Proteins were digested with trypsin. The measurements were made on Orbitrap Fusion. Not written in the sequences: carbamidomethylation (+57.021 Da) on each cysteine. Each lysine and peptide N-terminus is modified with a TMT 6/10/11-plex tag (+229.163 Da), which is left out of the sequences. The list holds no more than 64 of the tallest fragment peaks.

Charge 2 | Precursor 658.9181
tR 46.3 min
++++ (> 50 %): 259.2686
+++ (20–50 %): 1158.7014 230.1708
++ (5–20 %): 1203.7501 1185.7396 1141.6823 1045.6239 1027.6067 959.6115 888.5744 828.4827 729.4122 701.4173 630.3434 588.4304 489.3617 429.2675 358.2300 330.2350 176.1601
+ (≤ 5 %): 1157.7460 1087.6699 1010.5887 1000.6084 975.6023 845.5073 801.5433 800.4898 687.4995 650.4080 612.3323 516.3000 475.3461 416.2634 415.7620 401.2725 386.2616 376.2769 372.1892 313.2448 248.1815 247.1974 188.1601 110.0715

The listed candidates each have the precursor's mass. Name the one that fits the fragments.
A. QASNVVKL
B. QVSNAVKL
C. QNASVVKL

A fits best. Looking at matched b and y ions, we get 14 for A, 8 for B and 9 for C.

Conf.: 0.99
Annotated peaks: 489.3617 -> y2 +KL; 588.4304 -> y3 +V; 687.4995 -> y4 +V; 801.5433 -> y5 +N; 401.2725 -> y5++; 888.5744 -> y6 +S; 959.6115 -> y7 +A; 358.2300 -> b1 +Q; 429.2675 -> b2 +A; 516.3000 -> b3 +S; 630.3434 -> b4 +N; 729.4122 -> b5 +V; 828.4827 -> b6 +V; 1185.7396 -> b7 +K; 612.3323 -> b4-H2O; 330.2350 -> a1; 701.4173 -> a5; 800.4898 -> a6; 1157.7460 -> a7; 650.4080 -> prec-NH3++; 372.1892 -> internal ASNV; 230.1708 -> intact tag